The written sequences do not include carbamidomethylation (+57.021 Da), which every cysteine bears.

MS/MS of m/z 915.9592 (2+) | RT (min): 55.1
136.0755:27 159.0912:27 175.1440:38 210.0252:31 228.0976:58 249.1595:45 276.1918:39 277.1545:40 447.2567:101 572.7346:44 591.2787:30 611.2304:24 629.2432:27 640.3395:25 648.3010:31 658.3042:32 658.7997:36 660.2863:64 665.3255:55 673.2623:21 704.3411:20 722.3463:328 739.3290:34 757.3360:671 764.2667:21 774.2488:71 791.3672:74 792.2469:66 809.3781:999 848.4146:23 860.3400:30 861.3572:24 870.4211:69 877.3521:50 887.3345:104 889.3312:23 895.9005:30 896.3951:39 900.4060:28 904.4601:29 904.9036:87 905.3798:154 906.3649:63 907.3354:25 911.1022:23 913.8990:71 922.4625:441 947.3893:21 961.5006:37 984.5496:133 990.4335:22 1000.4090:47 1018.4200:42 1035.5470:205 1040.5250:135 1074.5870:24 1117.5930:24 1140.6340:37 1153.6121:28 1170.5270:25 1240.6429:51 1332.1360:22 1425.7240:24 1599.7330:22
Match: YLEGQSIGIIPPGEDDK (confidence 99%)
Molecular formula: C81H127N19O29; Cleavages seen: 9 of 16; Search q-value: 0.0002; Protein match: Ferredoxin--NADP reductase (petH, Q55318); Species: Synechocystis sp.; Stretches of unproven order: Y1-L2, G4-Q5, P12-K17
Assignments:
  136.0755 immonium Y
  249.1595 a2
  277.1545 b2
  591.2787 b5
  611.2304 int. PPGEDD
  660.2863 y6
  739.3290 y7-H2O
  757.3360 y7
  848.4146 b8
  870.4211 y8
  961.5006 b9
  1040.5250 y10
  1074.5870 b10
  1153.6121 y11
  1240.6429 y12
  1425.7240 y14

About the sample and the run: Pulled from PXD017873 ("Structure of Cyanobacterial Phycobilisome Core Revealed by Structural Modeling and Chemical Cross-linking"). The sample was sourced from Synechocystis sp. PCC 6803 substr. GT-S. The sample: treatment: BS3 chemical cross-linking. Digestion of the proteins employed trypsin. The data come from Q Exactive HF.